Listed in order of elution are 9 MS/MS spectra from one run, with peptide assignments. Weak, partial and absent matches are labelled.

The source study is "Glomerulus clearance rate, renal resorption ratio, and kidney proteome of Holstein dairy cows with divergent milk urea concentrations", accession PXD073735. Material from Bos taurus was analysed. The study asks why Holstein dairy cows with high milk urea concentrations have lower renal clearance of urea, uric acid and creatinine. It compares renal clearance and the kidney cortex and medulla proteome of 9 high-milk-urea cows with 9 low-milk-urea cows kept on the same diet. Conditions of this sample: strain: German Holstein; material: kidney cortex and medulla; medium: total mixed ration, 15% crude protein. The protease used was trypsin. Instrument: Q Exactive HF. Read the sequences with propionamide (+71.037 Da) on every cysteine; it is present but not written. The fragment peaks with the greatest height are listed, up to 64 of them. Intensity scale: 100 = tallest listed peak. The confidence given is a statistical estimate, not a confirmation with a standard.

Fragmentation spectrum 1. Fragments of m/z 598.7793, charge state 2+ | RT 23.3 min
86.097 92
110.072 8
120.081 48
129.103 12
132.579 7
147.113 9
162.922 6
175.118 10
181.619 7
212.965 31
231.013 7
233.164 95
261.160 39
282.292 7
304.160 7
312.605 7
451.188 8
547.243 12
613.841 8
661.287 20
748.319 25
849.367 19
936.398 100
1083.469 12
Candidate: IFSTSNGGQ[+0.9840]ER (probable, 85%); or IFSTSN[+0.9840]GGQER (unlikely, 10%)
The peaks do not settle the modification site.
Mods: deamidation on Q9
Calculated mass: 1195.5469 Da
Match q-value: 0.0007
Precursor neutral mass: 1195.544 Da
Residues the ladder does not order: G7-Q9
Labelled peaks for the leading candidate:
86.097: immonium L/I
120.081: immonium F
175.118: y1
233.164: a2
261.160: b2
304.160: y2
547.243: y5
661.287: y6
748.319: y7
849.367: y8
936.398: y9
1083.469: y10

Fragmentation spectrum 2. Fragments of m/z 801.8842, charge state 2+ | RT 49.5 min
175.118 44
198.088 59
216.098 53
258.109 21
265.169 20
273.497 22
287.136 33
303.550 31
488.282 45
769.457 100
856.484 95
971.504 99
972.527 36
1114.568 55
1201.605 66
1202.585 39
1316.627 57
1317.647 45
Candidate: GSAADSE[+14.0157]DSPAIEAIR (probable, 90%)
Mods: methylation on E7
Calculated mass: 1601.7533 Da
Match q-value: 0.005
Precursor neutral mass: 1601.754 Da
Residues the ladder does not order: G1-A3, P10-I12, E13-I15
Labelled peaks:
175.118: y1
198.088: b3-H2O
216.098: b3
258.109: internal-AAD
287.136: b4
488.282: y4
769.457: y7
856.484: y8
971.504: y9
1114.568: y10
1201.605: y11
1316.627: y12

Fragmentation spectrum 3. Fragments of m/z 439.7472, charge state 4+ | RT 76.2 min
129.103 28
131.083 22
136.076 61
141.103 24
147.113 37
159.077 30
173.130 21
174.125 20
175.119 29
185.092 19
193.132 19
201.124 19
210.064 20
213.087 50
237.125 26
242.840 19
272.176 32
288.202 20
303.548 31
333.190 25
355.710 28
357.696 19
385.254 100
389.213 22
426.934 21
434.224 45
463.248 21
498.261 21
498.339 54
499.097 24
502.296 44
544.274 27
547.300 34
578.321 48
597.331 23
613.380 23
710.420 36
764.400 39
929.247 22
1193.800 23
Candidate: TGASQVLTSLSPDLPLR picked at isotope +1 (probable, 90%)
Mods: none
Calculated mass: 1753.9574 Da
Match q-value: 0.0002
Precursor neutral mass: 1754.960 Da (M+1 peak)
Residues the ladder does not order: T1-G2, A3-V6, L7-S11, P12-D13
Labelled peaks:
131.083: a2
159.077: b2
175.119: y1
193.132: y3²⁺
288.202: y2
355.710: y6²⁺
385.254: y3
498.339: y4
544.274: b6
710.420: y6

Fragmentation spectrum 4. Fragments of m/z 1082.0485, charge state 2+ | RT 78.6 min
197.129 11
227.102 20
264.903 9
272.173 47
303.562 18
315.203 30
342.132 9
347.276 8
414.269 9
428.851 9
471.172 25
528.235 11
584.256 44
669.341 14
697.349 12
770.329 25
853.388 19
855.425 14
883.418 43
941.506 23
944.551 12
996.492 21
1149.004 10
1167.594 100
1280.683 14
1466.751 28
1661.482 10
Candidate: IPEDEIWLPEPESVDVPAK (probable, 90%)
Mods: none
Calculated mass: 2162.0783 Da
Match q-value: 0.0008
Precursor neutral mass: 2162.082 Da
Residues the ladder does not order: I1-E5, P9-E10, P11-D15, P17-K19
Labelled peaks:
197.129: internal-VP
227.102: internal-PE
315.203: y3
342.132: internal-PED
414.269: y4
471.172: internal-PEDE
584.256: b5
669.341: a6
697.349: b6
855.425: a7
883.418: b7
941.506: y9
996.492: b8
1167.594: y11
1280.683: y12
1466.751: y13

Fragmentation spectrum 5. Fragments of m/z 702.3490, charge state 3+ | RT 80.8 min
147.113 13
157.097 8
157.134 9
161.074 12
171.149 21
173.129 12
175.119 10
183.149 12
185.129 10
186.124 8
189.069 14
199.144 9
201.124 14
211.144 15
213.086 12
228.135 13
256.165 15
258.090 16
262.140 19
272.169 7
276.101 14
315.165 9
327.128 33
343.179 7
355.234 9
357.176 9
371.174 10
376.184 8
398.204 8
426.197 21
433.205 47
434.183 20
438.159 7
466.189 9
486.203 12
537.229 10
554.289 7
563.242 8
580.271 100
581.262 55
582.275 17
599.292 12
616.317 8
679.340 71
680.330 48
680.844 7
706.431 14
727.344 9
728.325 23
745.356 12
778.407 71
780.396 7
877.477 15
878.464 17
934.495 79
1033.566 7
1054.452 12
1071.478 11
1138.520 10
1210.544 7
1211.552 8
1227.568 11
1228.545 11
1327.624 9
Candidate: GMSLNLEPDNVGVVVFGNDK picked at isotope +1 (possible, 60%); or GMSLNLEPDN[+0.9840]VGVVVFGNDK (unlikely, 25%)
The 1 Da shift has two readings: isotope or deamidation.
Precursor neutral mass: 2104.025 Da (M+1 peak)
Labelled peaks for the leading candidate:
147.113: y1
157.097: internal-VG
161.074: a2
171.149: internal-VV-CO
173.129: internal-SL-CO
189.069: b2
199.144: internal-VV
201.124: internal-SL
213.086: internal-PD
228.135: internal-LN
256.165: internal-VGV
258.090: b3-H2O
262.140: y2
276.101: b3
315.165: internal-SLN
327.128: internal-PDN
355.234: internal-VGVV
357.176: internal-NLE
371.174: b4-H2O
376.184: y3
426.197: internal-PDNV
433.205: y4
486.203: b5-NH3
563.242: y5-NH3
580.271: y5
599.292: b6-NH3
616.317: b6
679.340: y6
727.344: b7-H2O
728.325: b7-NH3
745.356: b7
778.407: y7
877.477: y8
934.495: y9
1033.566: y10
1054.452: b10-NH3
1071.478: b10
1210.544: b12-NH3
1211.552: b12-NH3 M+1
1227.568: b12

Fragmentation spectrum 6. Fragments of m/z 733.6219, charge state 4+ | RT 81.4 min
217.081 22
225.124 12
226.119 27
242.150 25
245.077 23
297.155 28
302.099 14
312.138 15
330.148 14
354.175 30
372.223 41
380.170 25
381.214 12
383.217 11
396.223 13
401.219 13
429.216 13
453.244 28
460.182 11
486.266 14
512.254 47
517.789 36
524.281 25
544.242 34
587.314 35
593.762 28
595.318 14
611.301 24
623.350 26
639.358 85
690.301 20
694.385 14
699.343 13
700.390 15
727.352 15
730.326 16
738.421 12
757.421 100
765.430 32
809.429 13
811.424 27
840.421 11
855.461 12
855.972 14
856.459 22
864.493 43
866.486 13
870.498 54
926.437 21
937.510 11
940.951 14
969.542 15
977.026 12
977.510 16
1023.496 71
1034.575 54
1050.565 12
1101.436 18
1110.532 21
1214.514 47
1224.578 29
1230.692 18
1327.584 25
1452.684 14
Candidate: IQPQQVAVWPTMVDINSPDSLTEAYK picked at isotope +1 (confident, 99%)
Mods: none
Calculated mass: 2929.4532 Da
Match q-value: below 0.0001
Precursor neutral mass: 2930.458 Da (M+1 peak)
Residues the ladder does not order: I1-Q2, P3-Q5, P10-V13, D14-I15, S20-L21, T22-E23, A24-K26
Labelled peaks:
225.124: b2-NH3
242.150: b2
297.155: y5-H2O²⁺
312.138: internal-PTM-H2O
330.148: internal-PTM
354.175: internal-QPQ
381.214: y3
429.216: internal-PTMV
453.244: internal-PQQV
512.254: y9²⁺
524.281: internal-PQQVA
544.242: internal-PTMVD
595.318: b5
611.301: y5
623.350: internal-PQQVAV
694.385: b6
765.430: b7
811.424: y7
864.493: b8
926.437: y8
940.951: y17²⁺
1023.496: y9
1050.565: b9
1110.532: y10
1224.578: y11
1452.684: y13

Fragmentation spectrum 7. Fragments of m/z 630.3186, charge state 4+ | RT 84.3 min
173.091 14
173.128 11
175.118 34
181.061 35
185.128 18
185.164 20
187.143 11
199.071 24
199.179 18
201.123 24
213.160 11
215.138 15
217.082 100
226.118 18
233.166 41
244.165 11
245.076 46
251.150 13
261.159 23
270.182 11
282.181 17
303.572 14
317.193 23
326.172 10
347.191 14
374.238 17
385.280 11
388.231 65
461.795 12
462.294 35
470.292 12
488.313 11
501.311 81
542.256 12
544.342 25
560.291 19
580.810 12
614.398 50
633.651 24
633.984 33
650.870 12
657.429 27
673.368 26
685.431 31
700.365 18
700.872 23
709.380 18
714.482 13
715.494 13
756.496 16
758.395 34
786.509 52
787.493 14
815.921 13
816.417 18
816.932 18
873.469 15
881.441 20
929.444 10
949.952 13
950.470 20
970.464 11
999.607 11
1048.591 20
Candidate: DEFLLHMSEDNWDKVIAVNLK picked at isotope +2 (probable, 90%)
Mods: none
Calculated mass: 2515.2417 Da
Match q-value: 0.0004
Precursor neutral mass: 2517.245 Da (M+2 peak)
Residues the ladder does not order: D1-E2, F3-L5, S8-W12, D13-K14, A17-V18, N19-K21
Labelled peaks:
217.082: a2
245.076: b2
374.238: y3
544.342: y5
633.651: y16³⁺
633.984: y16³⁺ M+1
657.429: y6
756.496: y7
815.921: y14²⁺
816.417: y14²⁺ M+1
881.441: y15²⁺
999.607: y9

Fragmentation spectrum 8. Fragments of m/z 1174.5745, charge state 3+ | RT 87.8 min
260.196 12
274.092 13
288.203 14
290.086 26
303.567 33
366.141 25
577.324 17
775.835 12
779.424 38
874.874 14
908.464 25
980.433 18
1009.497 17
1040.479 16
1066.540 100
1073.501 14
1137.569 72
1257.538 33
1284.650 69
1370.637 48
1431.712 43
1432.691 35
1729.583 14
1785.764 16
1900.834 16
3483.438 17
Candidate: GNAASSFHEENLIYNTLDLFFAGTETTSTTLR picked at isotope +1 (probable, 85%)
Mods: none
Calculated mass: 3519.6794 Da
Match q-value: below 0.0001
Precursor neutral mass: 3520.702 Da (M+1 peak)
Residues the ladder does not order: G1-L12, Y14-L19, S28-T30, L31-R32
Labelled peaks:
288.203: y2
577.324: y5
779.424: y7
908.464: y8
980.433: b18-NH3²⁺
1009.497: y9
1066.540: y10
1137.569: y11
1257.538: b12
1284.650: y12
1370.637: b13
1431.712: y13

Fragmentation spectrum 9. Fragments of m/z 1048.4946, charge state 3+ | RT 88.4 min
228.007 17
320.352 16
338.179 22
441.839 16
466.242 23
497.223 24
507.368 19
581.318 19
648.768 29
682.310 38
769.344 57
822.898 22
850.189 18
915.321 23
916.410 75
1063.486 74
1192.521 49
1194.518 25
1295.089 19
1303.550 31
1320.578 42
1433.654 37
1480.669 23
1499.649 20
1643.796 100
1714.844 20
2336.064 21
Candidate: WFYCEDLGTQLAPIIQEFFSSEQYR picked at isotope +2 (probable, 95%)
Mods: only the fixed ones
Calculated mass: 3140.4590 Da
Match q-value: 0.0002
Precursor neutral mass: 3142.462 Da (M+2 peak)
Residues the ladder does not order: W1-Y3, C4-D6, L7-L11, P13-I14, S21-E22, Y24-R25
Labelled peaks:
338.179: y2
466.242: y3
497.223: b3
682.310: y5
769.344: y6
915.321: b6
916.410: y7
1063.486: y8
1192.521: y9
1303.550: y10-NH3
1320.578: y10
1433.654: y11
1480.669: b12-H2O
1643.796: y13
1714.844: y14